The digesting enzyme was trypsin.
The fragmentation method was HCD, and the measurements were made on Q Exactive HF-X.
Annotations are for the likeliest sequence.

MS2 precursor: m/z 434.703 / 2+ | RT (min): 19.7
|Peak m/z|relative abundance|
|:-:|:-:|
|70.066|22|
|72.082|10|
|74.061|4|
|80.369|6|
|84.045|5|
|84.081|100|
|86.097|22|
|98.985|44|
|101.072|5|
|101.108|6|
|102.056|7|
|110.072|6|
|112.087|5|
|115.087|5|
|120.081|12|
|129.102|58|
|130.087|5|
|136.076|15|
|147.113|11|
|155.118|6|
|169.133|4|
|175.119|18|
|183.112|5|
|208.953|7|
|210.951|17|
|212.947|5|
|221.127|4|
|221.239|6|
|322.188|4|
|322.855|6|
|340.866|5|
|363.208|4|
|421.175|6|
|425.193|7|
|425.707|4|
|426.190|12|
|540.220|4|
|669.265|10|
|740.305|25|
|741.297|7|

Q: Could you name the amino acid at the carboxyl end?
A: Arginine [R].

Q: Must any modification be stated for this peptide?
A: No, none to report.

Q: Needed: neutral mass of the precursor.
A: 867.391 Da, from (m/z − 1.00728) × 2.

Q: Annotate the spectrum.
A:
mz,ion
175.119,y1+
322.188,y2+
425.193,y3+
540.220,y4+
669.265,y5+
740.305,y6+
183.112,b2-NH3+
101.108,a1+
426.190,parent-NH3++
84.045,E-H2O immonium
84.081,K-NH3 immonium
102.056,E immonium
112.087,R-NH3 immonium
120.081,F immonium

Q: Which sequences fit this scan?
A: KAEDCFR (confidence 99%)